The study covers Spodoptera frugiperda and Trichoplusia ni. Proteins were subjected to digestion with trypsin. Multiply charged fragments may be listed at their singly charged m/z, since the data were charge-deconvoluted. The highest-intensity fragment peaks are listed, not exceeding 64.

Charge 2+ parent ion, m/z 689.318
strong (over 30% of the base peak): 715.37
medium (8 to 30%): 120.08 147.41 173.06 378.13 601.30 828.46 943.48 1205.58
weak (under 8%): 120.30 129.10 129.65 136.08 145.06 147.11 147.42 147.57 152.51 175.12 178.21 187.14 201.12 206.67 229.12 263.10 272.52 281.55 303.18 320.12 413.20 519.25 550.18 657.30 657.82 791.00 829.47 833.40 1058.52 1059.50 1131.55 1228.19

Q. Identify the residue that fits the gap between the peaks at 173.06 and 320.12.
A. The peaks are 147.06 apart, matching phenylalanine (F) with residue mass 147.07.

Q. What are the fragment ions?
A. 175.12 [y1] | 303.18 [y2] | 519.25 [y4] | 715.37 [y6] | 828.46 [y7] | 943.48 [y8] | 1058.52 [y9] | 1205.58 [y10] | 173.06 [b1] | 320.12 [b2] | 550.18 [b4] | 145.06 [a1] | 201.12 [DL-CO internal] | 229.12 [DL internal] | 263.10 [FD internal] | 378.13 [FDD internal] | 413.20 [PVSE internal] | 120.08 [Imm-F]

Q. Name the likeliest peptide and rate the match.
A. [Carbamyl]-EFDDLPVSEQR, probability 90%

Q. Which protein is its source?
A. Calcium-transporting ATPase (LOC118266866, A0A9R0D0Q2, Spodoptera frugiperda), residues 657 to 667 (shared; other genes: 2).

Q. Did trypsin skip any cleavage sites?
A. None.

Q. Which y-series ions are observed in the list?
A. y1, y2, y4, y6, y7, y8, y9 and y10.

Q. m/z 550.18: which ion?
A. For m/z 550.18, the assignment is b4: the first 4 residues (EFDD), charge 1+.